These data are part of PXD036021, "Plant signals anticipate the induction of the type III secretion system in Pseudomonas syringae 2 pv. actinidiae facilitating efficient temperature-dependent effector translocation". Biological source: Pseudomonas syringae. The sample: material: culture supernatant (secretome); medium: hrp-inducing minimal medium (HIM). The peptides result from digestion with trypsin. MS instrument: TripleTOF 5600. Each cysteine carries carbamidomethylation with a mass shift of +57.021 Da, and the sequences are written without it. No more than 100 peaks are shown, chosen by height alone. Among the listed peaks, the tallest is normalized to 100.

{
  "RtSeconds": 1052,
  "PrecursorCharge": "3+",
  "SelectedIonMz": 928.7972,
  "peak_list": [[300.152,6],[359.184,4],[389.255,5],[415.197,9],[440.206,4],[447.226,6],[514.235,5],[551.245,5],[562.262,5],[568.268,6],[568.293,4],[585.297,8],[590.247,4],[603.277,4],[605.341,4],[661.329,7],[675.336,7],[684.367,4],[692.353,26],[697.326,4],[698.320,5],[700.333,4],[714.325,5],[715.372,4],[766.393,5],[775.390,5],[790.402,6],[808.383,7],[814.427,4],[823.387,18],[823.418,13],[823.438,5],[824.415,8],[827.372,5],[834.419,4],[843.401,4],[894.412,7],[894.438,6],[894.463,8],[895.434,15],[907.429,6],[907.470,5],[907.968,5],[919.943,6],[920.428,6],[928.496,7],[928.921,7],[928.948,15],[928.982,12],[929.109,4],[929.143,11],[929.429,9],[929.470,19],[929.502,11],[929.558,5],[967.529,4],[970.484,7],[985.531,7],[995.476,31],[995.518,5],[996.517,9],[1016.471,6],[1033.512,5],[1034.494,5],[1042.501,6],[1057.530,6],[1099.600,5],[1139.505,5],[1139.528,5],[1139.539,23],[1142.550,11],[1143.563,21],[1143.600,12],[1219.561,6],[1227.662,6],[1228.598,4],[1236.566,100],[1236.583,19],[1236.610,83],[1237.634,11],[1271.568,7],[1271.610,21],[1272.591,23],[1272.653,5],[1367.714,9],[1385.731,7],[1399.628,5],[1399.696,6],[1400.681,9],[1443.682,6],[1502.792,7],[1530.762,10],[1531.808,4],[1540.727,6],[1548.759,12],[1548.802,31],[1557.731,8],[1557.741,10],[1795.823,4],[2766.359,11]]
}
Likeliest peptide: IKDSGTLNVGLEGTYPPFSFVDENGK
Probability: 0.90
Also possible: n/a
Mass error: +1.6 ppm | Neutral mass: 2783.370 Da
Fragment assignments:
mz,ion
1548.802,b(15)
1139.539,y(10)
1236.583,y(11)
895.434,y(8)
823.418,b(16)++
1142.550,y(21)++
1530.762,b(15)-H2O
1367.714,b(14)-H2O
1557.731,y(14)
585.297,b(6)-NH3
808.383,y(7)
985.531,b(10)
661.329,y(6)
1385.731,b(14)
1219.561,y(11)-NH3
1540.727,y(14)-NH3
919.943,y(17)-H2O++
1227.662,b(12)
920.428,y(17)-NH3++
1042.501,y(9)
447.226,y(4)
766.393,b(15)-NH3++
1399.628,y(12)
684.367,b(14)-H2O++
700.333,y(12)++
814.427,b(16)-H2O++
967.529,b(10)-H2O